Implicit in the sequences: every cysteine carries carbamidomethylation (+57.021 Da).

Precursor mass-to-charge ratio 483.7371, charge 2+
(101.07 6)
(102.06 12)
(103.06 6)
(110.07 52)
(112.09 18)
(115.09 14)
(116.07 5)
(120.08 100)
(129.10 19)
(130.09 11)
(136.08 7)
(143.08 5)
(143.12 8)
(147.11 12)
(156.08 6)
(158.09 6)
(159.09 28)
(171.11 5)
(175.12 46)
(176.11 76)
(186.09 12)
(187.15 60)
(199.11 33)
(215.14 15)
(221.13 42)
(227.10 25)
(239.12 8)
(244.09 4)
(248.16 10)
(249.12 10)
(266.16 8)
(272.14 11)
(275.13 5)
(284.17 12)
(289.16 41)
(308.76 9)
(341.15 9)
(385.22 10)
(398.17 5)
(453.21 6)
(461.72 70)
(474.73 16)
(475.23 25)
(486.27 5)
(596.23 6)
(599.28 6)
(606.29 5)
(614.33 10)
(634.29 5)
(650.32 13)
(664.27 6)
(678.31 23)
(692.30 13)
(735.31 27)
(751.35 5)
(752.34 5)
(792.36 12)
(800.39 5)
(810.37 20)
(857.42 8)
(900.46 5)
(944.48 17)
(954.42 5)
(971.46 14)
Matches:
  TIASGPENR and a sodium ion in place of a proton (+21.982 Da), position not fixed by the fragments 90%
Source protein: Isocitrate dehydrogenase [NAD] subunit 2, mitochondrial (IDH2, A0A1D8PGS5) | Residues: 340-348 | Organism: Candida albicans | Neutral mass: 965.460 Da
Annotated peaks: 112.09: immonium R-NH3, 158.09: y1-NH3, 175.12: y1, 187.15: a2, 215.14: b2, 272.14: y2-NH3, 289.16: y2, 341.15: y6^2+, 474.73: precursor-H2O^2+, 475.23: precursor-NH3^2+, 650.32: a7, 664.27: y6-NH3, 678.31: b7, 735.31: y7-NH3, 752.34: y7, 792.36: b8

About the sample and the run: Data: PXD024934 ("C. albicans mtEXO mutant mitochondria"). The biological source of the sample is Candida albicans. Experimental condition: material: isolated mitochondria; extract: FASP trypsin digest. The protease used was trypsin. Acquisition details: instrument LTQ Orbitrap Elite, fragmentation HCD.